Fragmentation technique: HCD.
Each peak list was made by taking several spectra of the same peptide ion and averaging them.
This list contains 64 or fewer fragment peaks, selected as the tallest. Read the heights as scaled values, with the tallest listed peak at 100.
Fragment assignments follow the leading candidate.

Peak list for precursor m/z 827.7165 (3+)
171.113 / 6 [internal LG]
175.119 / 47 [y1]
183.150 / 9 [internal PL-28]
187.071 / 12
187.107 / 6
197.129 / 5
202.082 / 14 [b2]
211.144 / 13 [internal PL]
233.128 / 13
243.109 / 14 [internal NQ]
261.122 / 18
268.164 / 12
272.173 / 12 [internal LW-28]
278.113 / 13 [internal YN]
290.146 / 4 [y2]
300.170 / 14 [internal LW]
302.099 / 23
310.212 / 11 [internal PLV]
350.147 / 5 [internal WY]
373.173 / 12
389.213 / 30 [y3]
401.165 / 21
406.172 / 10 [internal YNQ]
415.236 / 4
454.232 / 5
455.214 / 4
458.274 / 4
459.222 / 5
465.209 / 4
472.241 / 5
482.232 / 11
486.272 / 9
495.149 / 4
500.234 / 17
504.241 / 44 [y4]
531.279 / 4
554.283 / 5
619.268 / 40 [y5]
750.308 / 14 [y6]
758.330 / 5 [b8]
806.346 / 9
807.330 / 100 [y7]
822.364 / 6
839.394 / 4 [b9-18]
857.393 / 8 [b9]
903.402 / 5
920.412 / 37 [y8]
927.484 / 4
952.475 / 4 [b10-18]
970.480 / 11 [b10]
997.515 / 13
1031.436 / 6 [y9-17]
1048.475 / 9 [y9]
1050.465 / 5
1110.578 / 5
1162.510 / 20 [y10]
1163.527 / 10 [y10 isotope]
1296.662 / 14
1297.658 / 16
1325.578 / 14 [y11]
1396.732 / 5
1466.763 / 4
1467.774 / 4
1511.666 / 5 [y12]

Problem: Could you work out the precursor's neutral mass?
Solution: From (m/z − 1.00728) × 3 we get 2480.128 Da.

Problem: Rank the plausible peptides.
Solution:
1. SNN(+0.98)GSSPLVLWYNQLGMN(+0.98)DVDR (confidence 95%)

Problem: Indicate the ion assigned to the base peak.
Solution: The peak at m/z 807.330 belongs to y7, i.e. the last 7 residues (GMNDVDR), charge 1+.

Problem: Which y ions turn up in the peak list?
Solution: y1, y2, y3, y4, y5, y6, y7, y8, y9, y10, y11 and y12.

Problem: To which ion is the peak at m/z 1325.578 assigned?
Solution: The peak at m/z 1325.578 is y11: the last 11 residues (YNQLGMNDVDR), charge 1+.

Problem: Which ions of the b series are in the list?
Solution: b2, b8, b9 and b10.